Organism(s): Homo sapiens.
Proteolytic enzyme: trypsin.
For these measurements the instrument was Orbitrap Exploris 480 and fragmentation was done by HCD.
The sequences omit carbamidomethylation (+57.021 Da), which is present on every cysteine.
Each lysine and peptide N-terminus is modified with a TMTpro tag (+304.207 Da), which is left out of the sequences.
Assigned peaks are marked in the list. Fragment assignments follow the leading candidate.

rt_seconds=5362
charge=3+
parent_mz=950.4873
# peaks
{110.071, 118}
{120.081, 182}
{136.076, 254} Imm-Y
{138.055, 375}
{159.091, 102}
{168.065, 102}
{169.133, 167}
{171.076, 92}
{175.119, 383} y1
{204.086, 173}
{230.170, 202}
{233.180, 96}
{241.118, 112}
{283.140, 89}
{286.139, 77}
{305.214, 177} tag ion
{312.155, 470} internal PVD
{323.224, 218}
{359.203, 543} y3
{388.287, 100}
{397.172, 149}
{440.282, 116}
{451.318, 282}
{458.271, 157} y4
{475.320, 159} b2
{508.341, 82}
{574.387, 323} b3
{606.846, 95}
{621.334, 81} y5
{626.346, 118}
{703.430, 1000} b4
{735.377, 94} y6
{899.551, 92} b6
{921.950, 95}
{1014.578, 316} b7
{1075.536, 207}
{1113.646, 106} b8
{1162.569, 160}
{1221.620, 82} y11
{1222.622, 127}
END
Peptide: GLVEPVDVVDN[Deamidated]ADGTQTVNYVPSR
Certainty: 70%
Alternatives: GLVEPVDVVDNADGTQ[Deamidated]TVNYVPSR (prob. 15%); GLVEPVDVVDNADGTQTVNYVPSR isolated at M+1 (prob. 10%)
From protein: Filamin-A (FLNA, P21333)
Organism: Homo sapiens